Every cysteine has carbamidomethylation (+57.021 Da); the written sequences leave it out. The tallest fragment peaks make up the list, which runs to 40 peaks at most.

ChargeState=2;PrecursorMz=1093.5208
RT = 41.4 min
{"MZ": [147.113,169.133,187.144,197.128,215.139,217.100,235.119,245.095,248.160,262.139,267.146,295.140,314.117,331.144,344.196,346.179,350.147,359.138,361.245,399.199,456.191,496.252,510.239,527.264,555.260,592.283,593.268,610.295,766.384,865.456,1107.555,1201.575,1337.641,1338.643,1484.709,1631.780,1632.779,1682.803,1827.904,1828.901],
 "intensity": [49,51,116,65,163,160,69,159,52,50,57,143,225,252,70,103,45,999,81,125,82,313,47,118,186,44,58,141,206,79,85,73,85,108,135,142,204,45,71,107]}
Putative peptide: [Delta:H(2)C(2)]-M[Oxidation]ANPVFFTENQVGVNPHDK
Chance of being right: 90%
PTMs: an acetaldehyde adduct on the N-terminus and oxidation on M1
Precursor mass error: +0.4 ppm
Intensity explained: 82%
Cleavages seen: 14 of 18
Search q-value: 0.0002
Observed mass: 2185.027 Da
Order not fixed by the main ion series: M1-A2, T8-E9, N10-Q11, G13-V14
Peak labels: 147.11 -> y1 | 169.13 -> internal PV-CO | 197.13 -> internal PV | 217.10 -> a2 | 235.12 -> internal PH | 245.10 -> b2 | 262.14 -> y2 | 295.14 -> b3-CH4SO | 331.14 -> a3 | 344.20 -> internal PVF | 350.15 -> internal PHD | 359.14 -> b3 | 399.20 -> y3 | 456.19 -> b4 | 496.25 -> y4 | 527.26 -> a5 | 555.26 -> b5 | 592.28 -> y5-H2O | 593.27 -> y5-NH3 | 610.30 -> y5 | 766.38 -> y7 | 865.46 -> y8 | 1107.56 -> y10 | 1337.64 -> y12 | 1338.64 -> y12+i | 1484.71 -> y13 | 1631.78 -> y14 | 1632.78 -> y14+i | 1827.90 -> y16 | 1828.90 -> y16+i

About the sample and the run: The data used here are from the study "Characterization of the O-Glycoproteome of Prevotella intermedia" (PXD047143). The sample was obtained from Prevotella intermedia ATCC 25611 = DSM 20706. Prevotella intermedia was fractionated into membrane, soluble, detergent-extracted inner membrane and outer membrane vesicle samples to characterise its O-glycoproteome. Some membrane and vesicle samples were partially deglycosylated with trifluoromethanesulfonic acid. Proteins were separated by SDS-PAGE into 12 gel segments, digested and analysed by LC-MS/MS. Enzyme used for proteolysis: trypsin. The instrument in this experiment was Orbitrap Fusion Lumos.